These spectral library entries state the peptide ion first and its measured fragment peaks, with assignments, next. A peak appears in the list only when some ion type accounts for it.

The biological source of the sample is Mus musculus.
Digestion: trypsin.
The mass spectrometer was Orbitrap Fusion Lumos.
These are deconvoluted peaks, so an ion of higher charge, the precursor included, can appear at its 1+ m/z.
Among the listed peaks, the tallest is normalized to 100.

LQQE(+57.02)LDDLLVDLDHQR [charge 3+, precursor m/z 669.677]
110.071,7 H immonium
175.118,7 y1
225.123,8 b2-NH3
242.149,23 b2
315.129,2 internal QE(+57.02)
344.143,2 internal LDD
370.208,5 b3
392.188,2 y6^2
440.236,7 y3
457.229,2 internal LDDL
498.268,2 y8^2
554.810,2 y9^2
555.263,6 y4
631.981,6 y15^3
783.373,41 y6
874.433,19 y14-H2O^2
881.401,1 b7-H2O
882.443,39 y7
899.407,11 b7
938.947,8 y15-NH3^2
995.531,17 y8
1012.492,5 b8
1108.604,2 y9
1223.635,5 y10
1451.747,26 y12
1637.805,25 y13
1747.859,13 y14-H2O
1748.845,79 y14-NH3
1765.871,100 y14
1875.913,20 y15-H2O
Match confidence: 85%
Not ruled out: LQQELD(+57.02)DLLVDLDHQR (prob. 5%)